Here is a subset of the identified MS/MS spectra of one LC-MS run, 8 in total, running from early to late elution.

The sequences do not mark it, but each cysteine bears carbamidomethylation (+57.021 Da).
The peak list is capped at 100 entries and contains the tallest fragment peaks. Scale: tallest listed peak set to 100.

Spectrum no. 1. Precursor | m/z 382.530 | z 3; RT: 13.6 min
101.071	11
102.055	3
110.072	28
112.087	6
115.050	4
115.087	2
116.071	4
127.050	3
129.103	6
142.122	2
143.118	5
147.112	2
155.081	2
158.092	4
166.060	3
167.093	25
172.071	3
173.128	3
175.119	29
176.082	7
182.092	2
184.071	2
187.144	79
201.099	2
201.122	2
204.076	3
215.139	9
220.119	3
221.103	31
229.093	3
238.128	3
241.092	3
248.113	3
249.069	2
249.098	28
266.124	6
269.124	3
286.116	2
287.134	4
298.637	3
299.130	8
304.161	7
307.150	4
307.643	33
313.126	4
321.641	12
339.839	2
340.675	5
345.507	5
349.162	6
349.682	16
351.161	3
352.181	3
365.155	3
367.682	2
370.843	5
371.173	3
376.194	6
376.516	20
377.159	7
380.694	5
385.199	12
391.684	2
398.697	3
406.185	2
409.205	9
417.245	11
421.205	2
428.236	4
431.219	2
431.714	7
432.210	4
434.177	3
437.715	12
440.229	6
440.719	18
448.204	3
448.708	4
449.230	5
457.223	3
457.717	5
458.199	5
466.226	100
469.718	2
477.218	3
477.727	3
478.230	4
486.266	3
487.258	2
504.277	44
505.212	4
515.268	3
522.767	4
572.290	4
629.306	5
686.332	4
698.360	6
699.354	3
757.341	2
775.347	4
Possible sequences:
1. TLGGGGGGGSGGRR (99%)
PTMs: none
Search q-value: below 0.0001
Protein match: SRC kinase signaling inhibitor 1 (Srcin1, Q9QWI6)
Location: 64-77
Peak annotations: Imm-R-17 at 112.087; y1-17 at 158.092; GGG internal at 172.071; y1 at 175.119; a2 at 187.144; b2 at 215.139; GGGG internal at 229.093; y8(2+) at 352.181; y9(2+) at 380.694; y10(2+) at 409.205; y4-17 at 428.236; y11(2+) at 437.715; y12-18(2+) at 457.223; y12-17(2+) at 457.717; y12(2+) at 466.226; b13-17(2+) at 477.727; y5-17 at 515.268; y13(2+) at 522.767; y6-17 at 572.290; y7-17 at 629.306; y8-17 at 686.332

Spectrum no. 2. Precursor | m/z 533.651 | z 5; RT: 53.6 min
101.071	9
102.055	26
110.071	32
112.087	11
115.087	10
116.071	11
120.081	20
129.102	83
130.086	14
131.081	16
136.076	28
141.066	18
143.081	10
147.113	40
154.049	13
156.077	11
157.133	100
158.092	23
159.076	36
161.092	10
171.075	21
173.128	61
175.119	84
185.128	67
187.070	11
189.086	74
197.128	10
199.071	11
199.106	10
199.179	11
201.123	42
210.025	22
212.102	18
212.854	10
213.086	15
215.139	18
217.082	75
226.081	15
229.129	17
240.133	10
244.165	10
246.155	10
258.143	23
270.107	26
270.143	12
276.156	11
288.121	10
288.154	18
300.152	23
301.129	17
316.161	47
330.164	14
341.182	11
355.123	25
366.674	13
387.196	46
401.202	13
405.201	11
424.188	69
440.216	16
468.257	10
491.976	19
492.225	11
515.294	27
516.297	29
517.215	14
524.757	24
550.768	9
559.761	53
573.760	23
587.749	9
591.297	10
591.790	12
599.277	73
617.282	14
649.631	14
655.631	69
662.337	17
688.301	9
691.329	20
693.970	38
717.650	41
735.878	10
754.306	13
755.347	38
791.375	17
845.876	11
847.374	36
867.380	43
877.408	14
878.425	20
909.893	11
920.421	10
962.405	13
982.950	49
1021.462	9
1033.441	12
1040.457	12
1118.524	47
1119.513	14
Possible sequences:
1. LASELADPDRPHEDPTEEEKEEK (99%)
PTMs: none
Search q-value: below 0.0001
Protein match: Sodium-dependent phosphate transporter 2 (Slc20a2, Q80UP8)
Location: 457-479
Peak annotations: Imm-E at 102.055; Imm-H at 110.071; Imm-R-17 at 112.087; y1-18 at 129.102; y1-17 at 130.086; y1 at 147.113; a2 at 157.133; b2 at 185.128; a3 at 244.165; y2-18 at 258.143; ASE-18 internal at 270.107; y2 at 276.156; ASE internal at 288.121; LAD internal at 300.152; SEL internal at 330.164; b4 at 401.202; y3 at 405.201; y9-18(2+) at 550.768; y9(2+) at 559.761; y10(2+) at 617.282; y16(3+) at 655.631; y5 at 662.337; y17(3+) at 693.970; y18(3+) at 717.650; y19(3+) at 755.347; y6 at 791.375; y7 at 920.421; y16(2+) at 982.950; y8 at 1021.462; y17(2+) at 1040.457; y9 at 1118.524

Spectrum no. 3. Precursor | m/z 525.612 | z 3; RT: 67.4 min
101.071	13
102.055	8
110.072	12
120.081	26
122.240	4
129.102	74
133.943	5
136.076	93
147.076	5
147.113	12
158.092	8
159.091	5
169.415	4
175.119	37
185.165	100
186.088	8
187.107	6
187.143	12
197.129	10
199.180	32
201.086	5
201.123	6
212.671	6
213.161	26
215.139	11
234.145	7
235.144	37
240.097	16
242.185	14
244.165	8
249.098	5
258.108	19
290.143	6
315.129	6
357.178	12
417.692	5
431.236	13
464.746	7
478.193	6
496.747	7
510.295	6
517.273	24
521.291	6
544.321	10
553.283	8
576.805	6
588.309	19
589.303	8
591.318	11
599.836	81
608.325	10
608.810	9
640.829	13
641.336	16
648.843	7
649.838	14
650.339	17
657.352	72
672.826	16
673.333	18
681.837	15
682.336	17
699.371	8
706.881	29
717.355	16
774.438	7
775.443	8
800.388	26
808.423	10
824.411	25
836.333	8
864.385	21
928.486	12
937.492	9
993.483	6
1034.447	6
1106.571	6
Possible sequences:
1. LVEQLKM(ox)EANIDR (99%)
PTMs: oxidation on M7
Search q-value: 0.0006
Protein match: Guanine nucleotide-binding protein G(I)/G(S)/G(O) subunit gamma-2 (Gng2, P63213)
Location: 15-27
Peak annotations: Imm-Q at 101.071; Imm-E at 102.055; y1-17 at 158.092; y1 at 175.119; a2 at 185.165; b2 at 213.161; y2 at 290.143; EAN internal at 315.129; VEQ internal at 357.178; y8-64(2+) at 464.746; y8(2+) at 496.747; y4 at 517.273; y9-64(2+) at 521.291; y9(2+) at 553.283; y5 at 588.309; y10-17(2+) at 608.810; y11-64(2+) at 649.838; y11-64(2+)+i at 650.339; y11-18(2+) at 672.826; y11-17(2+) at 673.333; y11(2+) at 681.837; y11(2+)+i at 682.336; y6 at 717.355; y7-64 at 800.388; y7 at 864.385; y8-64 at 928.486

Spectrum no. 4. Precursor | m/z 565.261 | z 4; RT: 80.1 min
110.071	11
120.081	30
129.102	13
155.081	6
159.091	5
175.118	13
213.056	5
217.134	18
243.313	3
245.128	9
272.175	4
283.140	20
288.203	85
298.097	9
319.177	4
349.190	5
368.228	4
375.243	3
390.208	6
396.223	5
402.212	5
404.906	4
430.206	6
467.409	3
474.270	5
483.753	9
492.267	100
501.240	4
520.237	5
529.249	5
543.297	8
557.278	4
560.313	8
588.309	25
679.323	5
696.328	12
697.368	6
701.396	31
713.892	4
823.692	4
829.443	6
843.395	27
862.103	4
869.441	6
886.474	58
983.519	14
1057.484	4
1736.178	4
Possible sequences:
1. CHAFEKEWIECAHGIGGTR (90%)
PTMs: only the fixed ones
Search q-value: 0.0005
Protein match: NADH dehydrogenase [ubiquinone] iron-sulfur protein 5 (Ndufs5, Q99LY9)
Location: 33-51
Peak annotations: Imm-H at 110.071; Imm-F at 120.081; Imm-W at 159.091; y1 at 175.118; b2 at 298.097; y7(2+) at 349.190; y4 at 390.208; y10-18(2+) at 520.237; y10(2+) at 529.249; y6 at 560.313; y7 at 697.368; y10 at 1057.484
Further peaks fit a co-eluting peptide: FPGQLNADLR (2+), giving b2 at 245.128; y2 at 288.203; b4 at 430.206; y5 at 588.309; y6 at 701.396; b8 at 843.395; y8 at 886.474; y9 at 983.519

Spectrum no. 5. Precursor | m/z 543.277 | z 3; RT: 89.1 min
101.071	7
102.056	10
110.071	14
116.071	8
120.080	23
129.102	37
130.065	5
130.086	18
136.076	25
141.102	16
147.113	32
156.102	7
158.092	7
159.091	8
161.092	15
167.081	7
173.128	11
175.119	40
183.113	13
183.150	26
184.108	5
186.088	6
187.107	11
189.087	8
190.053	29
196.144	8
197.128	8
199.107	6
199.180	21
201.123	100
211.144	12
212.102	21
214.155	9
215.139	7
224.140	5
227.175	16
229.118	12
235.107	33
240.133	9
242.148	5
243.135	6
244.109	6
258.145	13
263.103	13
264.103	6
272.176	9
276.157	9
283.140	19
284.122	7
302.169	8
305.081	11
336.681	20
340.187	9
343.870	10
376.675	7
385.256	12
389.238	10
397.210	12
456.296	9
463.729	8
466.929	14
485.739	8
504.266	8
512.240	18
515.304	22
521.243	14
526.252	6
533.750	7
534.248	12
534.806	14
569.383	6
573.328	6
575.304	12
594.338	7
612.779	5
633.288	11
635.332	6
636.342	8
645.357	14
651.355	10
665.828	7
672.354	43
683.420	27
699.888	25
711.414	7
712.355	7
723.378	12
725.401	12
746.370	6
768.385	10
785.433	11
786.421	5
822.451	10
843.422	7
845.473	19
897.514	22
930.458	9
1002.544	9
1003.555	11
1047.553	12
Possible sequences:
1. TSPIEGLSGNPADLEK (99%)
PTMs: none
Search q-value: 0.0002
Protein match: Plasma membrane calcium-transporting ATPase 4 (Atp2b4, Q6Q477)
Location: 60-75
Peak annotations: Imm-E at 102.056; y1-18 at 129.102; y1-17 at 130.086; y1 at 147.113; a2 at 161.092; b2 at 189.087; a3 at 258.145; y2 at 276.157; y6(2+) at 336.681; y3 at 389.238; y4 at 504.266; y5 at 575.304; y6 at 672.354; y7-18 at 768.385; y8 at 843.422; y9 at 930.458

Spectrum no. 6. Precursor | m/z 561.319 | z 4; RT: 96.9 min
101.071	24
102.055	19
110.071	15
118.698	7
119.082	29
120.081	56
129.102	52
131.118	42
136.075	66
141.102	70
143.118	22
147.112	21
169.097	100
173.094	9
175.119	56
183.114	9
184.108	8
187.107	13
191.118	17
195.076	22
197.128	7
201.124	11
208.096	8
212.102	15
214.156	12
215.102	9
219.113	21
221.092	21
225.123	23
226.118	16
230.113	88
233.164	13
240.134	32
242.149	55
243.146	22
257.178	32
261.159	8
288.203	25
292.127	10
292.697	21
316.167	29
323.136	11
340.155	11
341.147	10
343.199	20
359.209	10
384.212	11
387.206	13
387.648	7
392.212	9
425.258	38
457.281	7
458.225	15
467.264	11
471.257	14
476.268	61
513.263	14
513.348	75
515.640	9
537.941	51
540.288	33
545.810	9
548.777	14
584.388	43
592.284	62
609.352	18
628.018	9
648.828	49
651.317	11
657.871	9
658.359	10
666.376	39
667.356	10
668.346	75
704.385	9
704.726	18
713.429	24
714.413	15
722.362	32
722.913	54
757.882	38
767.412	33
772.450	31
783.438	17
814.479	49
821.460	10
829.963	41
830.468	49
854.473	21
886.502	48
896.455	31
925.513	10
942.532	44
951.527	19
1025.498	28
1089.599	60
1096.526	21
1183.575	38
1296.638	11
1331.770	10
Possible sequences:
1. IQTQIDVINKFQTEAPLKR (99%)
PTMs: none
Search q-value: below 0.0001
Protein match: Calcium-transporting ATPase (Atp2b4, E9Q828)
Location: 1101-1119
Peak annotations: Imm-Q at 101.071; Imm-E at 102.055; Imm-F at 120.081; y1 at 175.119; a2 at 214.156; b2-17 at 225.123; b2 at 242.149; y4(2+) at 257.178; y5(2+) at 292.697; b3 at 343.199; TQID internal at 458.225; b4 at 471.257; y4 at 513.348; y5 at 584.388; y10(2+) at 609.352; y11-17(2+) at 657.871; y11(2+) at 666.376; y6 at 713.429; y12-17(2+) at 714.413; y12(2+) at 722.913; y13(2+) at 772.450; y7 at 814.479; y14-17(2+) at 821.460; y14(2+) at 829.963; y14(2+)+i at 830.468; y15(2+) at 886.502; y8-17 at 925.513; y8 at 942.532; y9 at 1089.599

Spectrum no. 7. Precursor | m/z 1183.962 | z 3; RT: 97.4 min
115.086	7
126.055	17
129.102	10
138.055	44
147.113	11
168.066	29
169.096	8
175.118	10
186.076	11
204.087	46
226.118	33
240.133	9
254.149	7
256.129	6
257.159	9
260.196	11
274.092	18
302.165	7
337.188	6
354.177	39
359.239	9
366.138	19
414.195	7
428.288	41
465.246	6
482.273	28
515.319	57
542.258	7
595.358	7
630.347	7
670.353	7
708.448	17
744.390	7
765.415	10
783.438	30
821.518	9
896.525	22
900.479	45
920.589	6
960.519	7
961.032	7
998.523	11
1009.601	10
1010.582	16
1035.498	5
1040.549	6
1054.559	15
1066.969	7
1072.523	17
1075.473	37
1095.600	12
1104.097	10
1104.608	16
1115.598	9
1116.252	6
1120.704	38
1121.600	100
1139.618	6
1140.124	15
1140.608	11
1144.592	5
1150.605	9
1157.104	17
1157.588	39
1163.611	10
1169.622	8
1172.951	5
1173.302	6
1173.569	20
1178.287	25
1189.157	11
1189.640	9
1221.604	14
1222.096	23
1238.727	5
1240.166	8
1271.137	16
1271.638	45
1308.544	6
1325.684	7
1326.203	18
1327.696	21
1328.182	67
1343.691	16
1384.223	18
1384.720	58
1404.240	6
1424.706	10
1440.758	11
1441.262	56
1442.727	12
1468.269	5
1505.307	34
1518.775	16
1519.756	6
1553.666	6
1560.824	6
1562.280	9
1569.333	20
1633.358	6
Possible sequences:
1. TSPQQKLIIVEGCQRQGAIVAVTGDGVNDSPALK (99%)
PTMs: only the fixed ones
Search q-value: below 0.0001
Peak annotations: y1-18 at 129.102; y1 at 147.113; SPA internal at 256.129; y2 at 260.196; PQQ internal at 354.177; b4 at 414.195; y4 at 428.288; PQQK internal at 482.273; y5 at 515.319; b5 at 542.258; PQQKL internal at 595.358; y6 at 630.347; b6 at 670.353; y7 at 744.390; b7-18 at 765.415; b7 at 783.438; b8 at 896.525; y9 at 900.479; b9 at 1009.601; b19(2+) at 1054.559; y11 at 1072.523; b20-17(2+) at 1095.600; b20(2+) at 1104.097; b20(2+)+i at 1104.608; b21(2+) at 1139.618; b21(2+)+i at 1140.124; y23(2+) at 1157.104; y12 at 1173.569; parent-17(3+) at 1178.287; b22(2+) at 1189.157; y24(2+) at 1221.604; y24(2+)+i at 1222.096; y25(2+) at 1271.137; y25(2+)+i at 1271.638; b25(2+) at 1325.684; y26(2+) at 1327.696; y14 at 1343.691; y27(2+) at 1384.223; y28(2+) at 1440.758; y15 at 1442.727

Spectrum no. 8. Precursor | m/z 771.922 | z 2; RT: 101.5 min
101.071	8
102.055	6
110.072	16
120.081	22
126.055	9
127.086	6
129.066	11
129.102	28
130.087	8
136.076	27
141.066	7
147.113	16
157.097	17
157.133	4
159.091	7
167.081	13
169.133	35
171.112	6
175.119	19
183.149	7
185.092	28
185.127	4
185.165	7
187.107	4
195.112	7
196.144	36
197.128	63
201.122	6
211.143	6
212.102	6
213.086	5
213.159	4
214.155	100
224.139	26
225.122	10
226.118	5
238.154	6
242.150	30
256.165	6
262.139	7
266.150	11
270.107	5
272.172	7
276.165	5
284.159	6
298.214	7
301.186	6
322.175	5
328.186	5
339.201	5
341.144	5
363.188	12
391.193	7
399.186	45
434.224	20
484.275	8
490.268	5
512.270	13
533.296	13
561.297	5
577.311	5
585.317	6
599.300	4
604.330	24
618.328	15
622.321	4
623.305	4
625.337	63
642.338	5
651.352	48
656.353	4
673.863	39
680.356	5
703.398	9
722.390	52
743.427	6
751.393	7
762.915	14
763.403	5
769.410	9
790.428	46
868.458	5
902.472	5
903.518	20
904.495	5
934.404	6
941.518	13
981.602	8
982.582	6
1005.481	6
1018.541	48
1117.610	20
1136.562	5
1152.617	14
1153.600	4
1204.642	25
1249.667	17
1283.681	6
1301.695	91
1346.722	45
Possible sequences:
1. QLPSVDISVAVATDK (99%)
PTMs: none
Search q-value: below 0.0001
Protein match: Pyruvate dehydrogenase protein X component, mitochondrial (Pdhx, Q8BKZ9)
Location: 357-371
Peak annotations: a1 at 101.071; y1-18 at 129.102; y1-17 at 130.087; y1 at 147.113; PS-28 internal at 157.097; PS-18 internal at 167.081; VA internal at 171.112; LP-28 internal at 183.149; PS internal at 185.092; SV internal at 187.107; IS internal at 201.122; LP internal at 211.143; a2 at 214.155; b2-18 at 224.139; b2-17 at 225.122; b2 at 242.150; y2 at 262.139; PSV-18 internal at 266.150; PSV internal at 284.159; b3-17 at 322.175; VDI internal at 328.186; b3 at 339.201; y3 at 363.188; PSVD internal at 399.186; y4 at 434.224; PSVDI internal at 512.270; y5 at 533.296; PSVDIS internal at 599.300; y6 at 604.330; b6-18 at 622.321; b6-17 at 623.305; y13(2+) at 651.352; y7 at 703.398; parent-18(2+) at 762.915; parent-17(2+) at 763.403; y8 at 790.428; y9 at 903.518; y10 at 1018.541; y11 at 1117.610; y12 at 1204.642; y13-18 at 1283.681; y13 at 1301.695

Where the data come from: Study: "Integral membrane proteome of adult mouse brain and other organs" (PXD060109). Taxon: Mus musculus. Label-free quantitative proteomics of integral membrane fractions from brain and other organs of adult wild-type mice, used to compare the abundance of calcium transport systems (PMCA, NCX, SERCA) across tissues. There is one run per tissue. Membrane preparations extracted with 100 mM Na2CO3 pH 11, pellets solubilized in ComplexioLyte91, short SDS-PAGE, in-gel tryptic digestion; nanoLC C18 reversed-phase, LTQ Orbitrap XL (also Q Exactive HF-X), label-free quantification. Recorded for this sample: genotype: wild type; material: forebrain; extract: integral membrane fraction (carbonate-extracted); time: adult. Protease used: trypsin.